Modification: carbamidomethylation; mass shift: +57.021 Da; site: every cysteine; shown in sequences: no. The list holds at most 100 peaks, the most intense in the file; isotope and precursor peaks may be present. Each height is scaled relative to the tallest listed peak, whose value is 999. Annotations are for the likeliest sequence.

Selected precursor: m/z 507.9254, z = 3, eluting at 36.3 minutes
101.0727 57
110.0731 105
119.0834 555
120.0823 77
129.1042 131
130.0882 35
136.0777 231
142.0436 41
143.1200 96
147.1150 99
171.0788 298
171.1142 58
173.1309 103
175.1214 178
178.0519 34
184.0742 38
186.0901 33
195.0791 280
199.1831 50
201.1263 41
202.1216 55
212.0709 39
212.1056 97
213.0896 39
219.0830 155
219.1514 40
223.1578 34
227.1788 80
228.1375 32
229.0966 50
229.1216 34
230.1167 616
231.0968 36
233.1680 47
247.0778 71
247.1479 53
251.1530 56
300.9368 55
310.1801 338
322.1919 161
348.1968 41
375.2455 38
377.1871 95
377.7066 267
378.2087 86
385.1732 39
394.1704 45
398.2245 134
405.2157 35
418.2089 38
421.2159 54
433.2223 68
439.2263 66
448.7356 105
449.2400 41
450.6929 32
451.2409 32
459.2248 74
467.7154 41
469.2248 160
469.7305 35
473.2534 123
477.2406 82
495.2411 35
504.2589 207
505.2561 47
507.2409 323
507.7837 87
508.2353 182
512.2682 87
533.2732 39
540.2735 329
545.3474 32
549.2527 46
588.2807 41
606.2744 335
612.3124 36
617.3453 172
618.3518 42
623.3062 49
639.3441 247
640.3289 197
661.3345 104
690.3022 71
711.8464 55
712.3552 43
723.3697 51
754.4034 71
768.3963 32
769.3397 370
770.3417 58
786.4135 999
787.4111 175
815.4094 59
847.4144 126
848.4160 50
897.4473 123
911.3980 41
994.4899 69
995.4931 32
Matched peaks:
- imm Q, 101.0727
- imm F, 120.0823
- a2, 143.1200
- b2, 171.1142
- y1, 175.1214
- y3, 405.2157
- y4, 533.2732
- y6, 661.3345
- y12++, 711.8464
- y7, 847.4144
- y7 isotope, 848.4160
- y8, 994.4899
- y8 isotope, 995.4931
Likeliest peptide: VANDKFWGAQTER
Est. probability: 90%
Precursor mass error: +11.3 ppm; Share of listed intensity explained: 9%; Bond coverage: 8 of 12; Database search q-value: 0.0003; Protein: Fumarate hydratase class II (fumC, A0AAW9KD45); Taxon: Carnobacterium maltaromaticum; Order not shown by the fragments: N3-K5, G8-A9, T11-E12
Likely co-fragmented peptide: TQFVTEYK (2+, m/z 508.27): y1 147.1150, b2 230.1167, y2 310.1801, b3 377.1871, y3 439.2263, y4 540.2735, y5 639.3441, y6 786.4135

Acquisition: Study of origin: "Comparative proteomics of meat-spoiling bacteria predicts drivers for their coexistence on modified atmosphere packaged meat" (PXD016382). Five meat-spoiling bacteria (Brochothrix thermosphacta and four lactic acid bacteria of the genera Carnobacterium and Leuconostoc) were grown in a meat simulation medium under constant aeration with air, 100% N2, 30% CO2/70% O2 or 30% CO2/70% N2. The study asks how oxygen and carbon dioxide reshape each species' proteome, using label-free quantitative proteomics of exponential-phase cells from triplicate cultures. Recorded for this sample: material: bacterial cells; medium: meat simulation medium; time: exponential growth phase. The protein sample was treated with trypsin for digestion. Fragmentation: HCD; instrument: Q Exactive HF-X.